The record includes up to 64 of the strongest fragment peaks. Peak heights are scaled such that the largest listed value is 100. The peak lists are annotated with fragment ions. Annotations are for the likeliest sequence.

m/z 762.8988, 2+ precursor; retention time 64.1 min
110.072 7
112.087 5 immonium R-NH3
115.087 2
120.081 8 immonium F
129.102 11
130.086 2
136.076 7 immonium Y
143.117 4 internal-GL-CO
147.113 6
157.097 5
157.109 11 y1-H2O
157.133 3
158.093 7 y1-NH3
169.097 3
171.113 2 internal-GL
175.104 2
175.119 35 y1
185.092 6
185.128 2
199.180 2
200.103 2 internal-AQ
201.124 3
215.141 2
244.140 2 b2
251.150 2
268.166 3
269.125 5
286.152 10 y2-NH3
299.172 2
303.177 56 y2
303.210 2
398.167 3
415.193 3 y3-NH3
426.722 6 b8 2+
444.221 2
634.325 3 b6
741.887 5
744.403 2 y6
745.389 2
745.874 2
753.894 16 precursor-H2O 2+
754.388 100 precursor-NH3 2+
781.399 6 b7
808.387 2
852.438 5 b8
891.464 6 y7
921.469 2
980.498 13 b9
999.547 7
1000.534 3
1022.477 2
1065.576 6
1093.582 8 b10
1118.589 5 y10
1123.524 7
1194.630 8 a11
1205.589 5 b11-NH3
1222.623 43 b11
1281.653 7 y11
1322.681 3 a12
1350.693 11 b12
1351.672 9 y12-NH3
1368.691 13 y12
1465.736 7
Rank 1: RSYGGLFAQIEQR (99%)
Modifications: none | Calculated monoisotopic mass: 1523.7845 Da | Matched intensity: 77% | Bonds covered: 10 of 12 | Neutral mass: 1523.783 Da | Stretches of unproven order: G4-L6

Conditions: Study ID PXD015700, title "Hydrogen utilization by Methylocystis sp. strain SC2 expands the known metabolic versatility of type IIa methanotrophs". The sample under study is from Methylocystis hydrogenophila. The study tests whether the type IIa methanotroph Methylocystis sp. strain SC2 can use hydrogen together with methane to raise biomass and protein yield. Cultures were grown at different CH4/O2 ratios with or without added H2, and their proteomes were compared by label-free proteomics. Sample conditions: strain: SC2; material: cells. Digestion: trypsin. Run on Q Exactive.